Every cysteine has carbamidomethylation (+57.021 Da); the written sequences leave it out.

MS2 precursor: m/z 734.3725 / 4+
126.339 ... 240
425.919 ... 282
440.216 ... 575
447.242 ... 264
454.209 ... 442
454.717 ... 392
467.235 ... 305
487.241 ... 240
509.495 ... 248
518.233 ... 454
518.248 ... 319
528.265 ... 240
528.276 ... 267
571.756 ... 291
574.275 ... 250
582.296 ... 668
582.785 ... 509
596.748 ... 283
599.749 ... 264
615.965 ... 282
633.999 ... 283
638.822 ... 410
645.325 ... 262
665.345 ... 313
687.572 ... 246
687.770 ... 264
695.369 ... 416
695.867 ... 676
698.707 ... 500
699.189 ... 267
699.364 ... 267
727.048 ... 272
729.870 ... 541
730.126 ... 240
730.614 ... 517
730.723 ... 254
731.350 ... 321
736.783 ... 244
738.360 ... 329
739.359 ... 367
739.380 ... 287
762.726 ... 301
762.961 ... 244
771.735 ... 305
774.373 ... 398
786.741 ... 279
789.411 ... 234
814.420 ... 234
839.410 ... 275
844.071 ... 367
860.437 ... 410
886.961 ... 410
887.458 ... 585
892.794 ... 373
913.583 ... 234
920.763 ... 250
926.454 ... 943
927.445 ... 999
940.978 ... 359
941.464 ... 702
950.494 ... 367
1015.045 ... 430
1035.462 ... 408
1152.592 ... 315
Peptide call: SGNVHHQFQKLLTEFNKSTDAYELK - probable
Mods: none; Formula: C131H200N36O41; Monoisotopic mass: 2933.4672 Da; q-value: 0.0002; Stretches of unproven order: S1-N3, V4-F8, T13-N16, D20-K25
Peak annotations:
126.339 ... 240 = ?
425.919 ... 282 = ?
440.216 ... 575 = ?
447.242 ... 264 = ?
454.209 ... 442 = b8++
454.717 ... 392 = y8-H2O++
467.235 ... 305 = ?
487.241 ... 240 = ?
509.495 ... 248 = ?
518.233 ... 454 = ?
518.248 ... 319 = b9++
528.265 ... 240 = ?
528.276 ... 267 = ?
571.756 ... 291 = ?
574.275 ... 250 = ?
582.296 ... 668 = b10++
582.785 ... 509 = ?
596.748 ... 283 = ?
599.749 ... 264 = ?
615.965 ... 282 = ?
633.999 ... 283 = y16+++
638.822 ... 410 = b11++
645.325 ... 262 = ?
665.345 ... 313 = ?
687.572 ... 246 = ?
687.770 ... 264 = ?
695.369 ... 416 = b12++
695.867 ... 676 = b12++ iso1
698.707 ... 500 = ?
699.189 ... 267 = ?
699.364 ... 267 = b18+++
727.048 ... 272 = ?
729.870 ... 541 = prec-H2O++++
730.126 ... 240 = prec-NH3++++
730.614 ... 517 = ?
730.723 ... 254 = ?
731.350 ... 321 = ?
736.783 ... 244 = ?
738.360 ... 329 = y6
739.359 ... 367 = ?
739.380 ... 287 = ?
762.726 ... 301 = ?
762.961 ... 244 = ?
771.735 ... 305 = ?
774.373 ... 398 = ?
786.741 ... 279 = ?
789.411 ... 234 = ?
814.420 ... 234 = ?
839.410 ... 275 = y7
844.071 ... 367 = ?
860.437 ... 410 = ?
886.961 ... 410 = ?
887.458 ... 585 = ?
892.794 ... 373 = y22+++
913.583 ... 234 = ?
920.763 ... 250 = ?
926.454 ... 943 = y8
927.445 ... 999 = ?
940.978 ... 359 = b16++
941.464 ... 702 = ?
950.494 ... 367 = y16++
1015.045 ... 430 = ?
1035.462 ... 408 = b9
1152.592 ... 315 = ?

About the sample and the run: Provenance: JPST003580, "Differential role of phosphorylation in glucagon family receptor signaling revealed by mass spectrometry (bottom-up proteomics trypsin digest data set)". The sample originates from Homo sapiens. Conditions of this sample: strain: FreeStyle 293-F; material: cells; treatment: vehicle (DMSO); time: 10 min. Proteins were subjected to digestion with trypsin.